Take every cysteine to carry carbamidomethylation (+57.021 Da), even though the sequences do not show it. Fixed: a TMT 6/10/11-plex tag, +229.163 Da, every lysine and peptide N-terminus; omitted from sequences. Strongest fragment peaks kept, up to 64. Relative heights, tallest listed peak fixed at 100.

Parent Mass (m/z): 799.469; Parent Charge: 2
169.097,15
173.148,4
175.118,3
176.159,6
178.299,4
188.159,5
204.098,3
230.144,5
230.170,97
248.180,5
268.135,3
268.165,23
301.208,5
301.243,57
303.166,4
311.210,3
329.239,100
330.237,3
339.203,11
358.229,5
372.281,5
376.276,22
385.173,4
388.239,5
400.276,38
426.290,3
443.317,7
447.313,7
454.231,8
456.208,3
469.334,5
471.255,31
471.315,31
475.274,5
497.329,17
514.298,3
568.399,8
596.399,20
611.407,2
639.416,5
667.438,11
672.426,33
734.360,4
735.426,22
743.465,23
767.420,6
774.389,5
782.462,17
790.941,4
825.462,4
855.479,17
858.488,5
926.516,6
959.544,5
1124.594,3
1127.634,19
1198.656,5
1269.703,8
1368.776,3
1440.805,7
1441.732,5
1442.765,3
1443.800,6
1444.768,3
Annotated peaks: y1 +K 376.276, y2 +A 447.313, y4 +PQ 672.426, y5 +A 743.465, y6 +D 858.488, y7 +T 959.544, y9 +PA 1127.634, y10 +A 1198.656, y11 +A 1269.703, b1 +V 329.239, b2 +A 400.276, b3 +A 471.315, b7 855.479, b8 +A 926.516, a1 301.243, a2 372.281, a3 443.317, int(AP) 169.097, int(PATD) 385.173, int(PATDA) 456.208, whole tag 230.170
Leading candidate: VAAPATDAPQAK - very strong
Calculated mass: 1596.9241 Da
Explained intensity: 62%
Backbone bonds with an ion: 9 of 11
From protein: Neural cell adhesion molecule 1 (Ncam1, P13595)
Cleavage: one end was not made by the enzyme
Residues whose order the peaks leave open: P4-A5, P9-Q10

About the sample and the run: Species listed for the study: Homo sapiens and Mus musculus. Conditions of this sample: method: TMT isobaric labelling, high pH reversed-phase fractionation, nanoLC-MS/MS DDA; fraction: fraction 10. Proteins were proteolysed with trypsin. Fragmentation technique: HCD.